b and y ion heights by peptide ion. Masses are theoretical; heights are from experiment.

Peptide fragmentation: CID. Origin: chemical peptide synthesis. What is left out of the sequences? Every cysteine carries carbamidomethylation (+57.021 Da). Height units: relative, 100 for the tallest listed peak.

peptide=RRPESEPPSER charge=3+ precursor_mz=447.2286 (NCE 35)
BEGIN PEAKS
> 592.29 100 [y10++]
> 378.19 95 [b6++]
> 585.30 70 [y5]
> 583.28 66 [b10++]
> 426.72 34 [b7++]
> 175.12 24 [y1]
> 313.67 20 [b5++]
> 293.15 20 [y5++]
> 488.25 18 [y4]
> 270.16 17 [b4++]
> 518.76 16 [b9++]
> 157.11 7 [b2++]
> 539.30 6 [b4]
> 401.19 5 [y7++]
> 391.19 5 [y3]
> 801.37 5 [y7]
> 475.25 4 [b8++]
> 410.26 4 [b3]
> 304.16 4 [y2]
> 514.24 4 [y9++]
> 755.38 4 [b6]
> 244.63 4 [y4++]
> 1027.47 3 [y9]
> 626.34 3 [b5]
> 714.34 3 [y6]
> 357.67 2 [y6++]
> 196.10 1 [y3++]
> 930.42 1 [y8]
> 852.43 1 [b7]
END PEAKS

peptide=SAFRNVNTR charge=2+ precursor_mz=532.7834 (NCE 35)
BEGIN PEAKS
> 603.32 100 [y5]
> 445.73 62 [b8++]
> 890.45 50 [b8]
> 789.40 45 [b7]
> 489.27 44 [y8++]
> 489.28 44 [y4]
> 675.36 39 [b6]
> 390.21 36 [y3]
> 462.25 30 [b4]
> 175.12 23 [y1]
> 276.17 17 [y2]
> 576.29 16 [b5]
> 453.75 16 [y7++]
> 306.14 9 [b3]
> 380.21 9 [y6++]
> 159.08 4 [b2]
> 338.18 4 [b6++]
> 759.42 4 [y6]
> 245.14 2 [y4++]
> 302.16 1 [y5++]
> 906.49 1 [y7]
> 977.53 1 [y8]
END PEAKS

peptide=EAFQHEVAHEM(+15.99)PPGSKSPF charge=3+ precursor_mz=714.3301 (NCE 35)
BEGIN PEAKS
> 896.41 100 [b16++]
> 939.93 69 [b17++]
> 833.39 61 [y15++]
> 663.28 57 [b11++]
> 816.43 55 [y8]
> 263.14 53 [y2]
> 615.28 31 [y11++]
> 897.42 30 [y16++]
> 408.72 23 [y8++]
> 350.17 21 [y3]
> 764.86 20 [y14++]
> 1325.56 19 [b11]
> 832.36 18 [b15++]
> 589.76 18 [b10++]
> 841.38 14 [b7]
> 700.34 12 [y13++]
> 613.27 11 [b5]
> 970.95 10 [y17++]
> 1049.48 9 [b9]
> 650.80 9 [y12++]
> 622.32 9 [y6]
> 742.32 8 [b6]
> 963.46 8 [y9]
> 525.24 7 [b9++]
> 719.37 6 [y7]
> 565.30 5 [y5]
> 360.19 5 [y7++]
> 482.23 4 [y9++]
> 1178.52 4 [b10]
> 546.76 3 [y10++]
> 421.20 3 [b7++]
> 476.21 3 [b4]
> 788.85 3 [b14++]
> 1092.50 3 [y10]
> 478.27 2 [y4]
> 348.16 2 [b3]
> 988.45 2 [b18++]
> 1663.72 1 [b15]
> 760.34 1 [b13++]
> 1229.56 1 [y11]
> 456.71 1 [b8++]
> 1006.47 1 [y18++]
> 1422.61 1 [b12]
> 283.15 1 [y5++]
> 1399.67 1 [y13]
> 1576.68 1 [b14]
> 201.09 1 [b2]
> 1300.60 1 [y12]
> 1665.77 1 [y15]
> 239.64 1 [y4++]
> 307.14 1 [b5++]
END PEAKS

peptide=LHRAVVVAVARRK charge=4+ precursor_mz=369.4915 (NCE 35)
BEGIN PEAKS
> 454.62 100 [y12+++]
> 449.80 53 [y8++]
> 408.94 23 [y11+++]
> 350.73 13 [y6++]
> 400.27 13 [y7++]
> 289.18 10 [b5++]
> 338.72 7 [b6++]
> 315.21 4 [y5++]
> 315.87 4 [b9+++]
> 251.15 3 [b2]
> 391.58 3 [b11+++]
> 499.34 3 [y9++]
> 534.85 3 [y10++]
> 577.36 3 [b5]
> 473.30 3 [b9++]
> 333.23 2 [y9+++]
> 226.15 2 [b6+++]
> 204.13 2 [b3++]
> 388.25 2 [b7++]
> 356.90 2 [y10+++]
> 234.16 2 [y6+++]
> 239.65 1 [b4++]
> 423.77 1 [b8++]
> 478.29 1 [b4]
> 267.18 1 [y7+++]
> 676.43 1 [b6]
> 407.25 1 [b3]
> 459.32 1 [y3]
> 300.20 1 [y8+++]
> 147.11 1 [y1]
> 530.35 1 [y4]
> 303.21 1 [y2]
> 586.87 1 [b11++]
> 259.17 1 [b7+++]
> 612.90 1 [y11++]
> 508.82 1 [b10++]
> 210.48 1 [y5+++]
> 230.16 1 [y3++]
> 136.42 1 [b3+++]
> 126.08 1 [b2++]
> 775.49 1 [b7]
> 846.53 1 [b8]
> 193.12 1 [b5+++]
> 152.11 1 [y2++]
> 681.43 1 [y12++]
> 160.10 1 [b4+++]
> 700.46 1 [y6]
> 945.60 1 [b9]
END PEAKS

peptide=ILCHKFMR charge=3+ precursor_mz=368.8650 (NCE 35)
BEGIN PEAKS
> 439.71 100 [y6++]
> 496.25 66 [y7++]
> 227.12 8 [y3++]
> 227.18 8 [b2]
> 359.69 7 [y5++]
> 453.23 5 [y3]
> 291.17 3 [y4++]
> 175.12 2 [y1]
> 524.26 2 [b4]
> 306.16 2 [y2]
> 581.32 1 [y4]
> 326.68 1 [b5++]
> 400.22 1 [b6++]
> 387.21 1 [b3]
> 718.38 1 [y5]
> 465.74 1 [b7++]
> 652.36 1 [b5]
END PEAKS